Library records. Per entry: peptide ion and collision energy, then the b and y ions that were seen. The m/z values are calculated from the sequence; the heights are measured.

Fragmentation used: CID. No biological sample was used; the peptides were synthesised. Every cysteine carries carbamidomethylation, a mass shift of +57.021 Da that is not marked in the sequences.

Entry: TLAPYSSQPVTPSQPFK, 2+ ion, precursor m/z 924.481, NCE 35
286.176: I = 1 b3+
294.181: I = 1 y2+
383.229: I = 1 b4+
391.234: I = 5 y3+
452.250: I = 1 y8++
519.293: I = 1 y4+
546.292: I = 2 b5+
606.325: I = 1 y5+
633.324: I = 2 b6+
651.838: I = 1 y12++
703.377: I = 31 y6+
720.356: I = 2 b7+
733.370: I = 1 y13++
781.896: I = 100 y14++
804.425: I = 14 y7+
817.415: I = 38 y15++
848.415: I = 16 b8+
903.493: I = 1 y8+
945.468: I = 1 b9+
1000.546: I = 47 y9+
1044.536: I = 8 b10+
1128.605: I = 6 y10+
1145.584: I = 17 b11+
1215.637: I = 7 y11+
1242.636: I = 1 b12+
1302.669: I = 6 y12+
1329.668: I = 1 b13+
1457.727: I = 8 b14+
1465.732: I = 1 y13+
1554.780: I = 1 b15+
1562.785: I = 6 y14+
1633.822: I = 1 y15+
1701.848: I = 1 b16+

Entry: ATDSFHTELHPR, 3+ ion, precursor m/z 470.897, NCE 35
173.092: I = 5 b2+
175.119: I = 1 y1+
205.119: I = 1 y3++
261.661: I = 2 y4++
272.172: I = 4 y2+
288.119: I = 1 b3+
326.182: I = 1 y5++
330.143: I = 1 b6++
375.151: I = 2 b4+
376.706: I = 3 y6++
380.667: I = 1 b7++
409.231: I = 2 y3+
445.188: I = 4 b8++
445.236: I = 4 y7++
501.730: I = 1 b9++
518.770: I = 6 y8++
522.219: I = 2 b5+
522.315: I = 2 y4+
562.286: I = 14 y9++
570.259: I = 2 b10++
619.799: I = 100 y10++
651.357: I = 1 y5+
659.278: I = 1 b6+
670.323: I = 16 y11++
752.405: I = 1 y6+
760.326: I = 1 b7+
889.369: I = 1 b8+
889.464: I = 1 y7+
1002.453: I = 1 b9+
1036.532: I = 1 y8+
1123.564: I = 1 y9+

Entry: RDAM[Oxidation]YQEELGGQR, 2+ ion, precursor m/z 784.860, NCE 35
272.135: I = 41 b2+
303.178: I = 9 y2+
330.177: I = 3 y6++
343.172: I = 7 b3+
360.199: I = 5 y3+
391.169: I = 2 b6++
417.220: I = 13 y4+
455.690: I = 1 b7++
490.208: I = 6 b4+
520.211: I = 1 b8++
530.305: I = 100 y5+
540.259: I = 7 y9++
576.753: I = 3 b9++
605.264: I = 7 b10++
613.777: I = 7 y10++
633.775: I = 3 b11++
649.296: I = 2 y11++
653.271: I = 14 b5+
659.347: I = 60 y6+
697.804: I = 11 b12++
788.390: I = 1 y7+
910.372: I = 38 b7+
916.448: I = 7 y8+
1039.415: I = 49 b8+
1079.512: I = 9 y9+
1152.499: I = 20 b9+
1209.521: I = 16 b10+
1226.547: I = 1 y10+
1266.542: I = 3 b11+
1297.584: I = 25 y11+
1394.600: I = 22 b12+
1412.611: I = 13 y12+

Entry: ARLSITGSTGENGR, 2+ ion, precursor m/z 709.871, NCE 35
228.146: I = 13 b2+
232.140: I = 4 y2+
341.230: I = 9 b3+
346.183: I = 56 y3+
350.211: I = 3 b7++
389.178: I = 5 y8++
428.262: I = 9 b4+
444.251: I = 4 b9++
472.762: I = 5 b10++
475.226: I = 10 y4+
496.244: I = 5 y10++
532.247: I = 25 y5+
537.283: I = 5 b11++
541.346: I = 24 b5+
594.304: I = 5 b12++
596.302: I = 11 y12++
622.815: I = 8 b13++
633.295: I = 23 y6+
642.393: I = 22 b6+
674.352: I = 29 y13++
699.415: I = 17 b7+
720.327: I = 19 y7+
777.349: I = 55 y8+
786.447: I = 22 b8+
878.396: I = 91 y9+
887.495: I = 20 b9+
944.516: I = 16 b10+
991.480: I = 28 y10+
1073.559: I = 100 b11+
1078.512: I = 51 y11+
1187.601: I = 11 b12+
1191.596: I = 61 y12+
1244.623: I = 24 b13+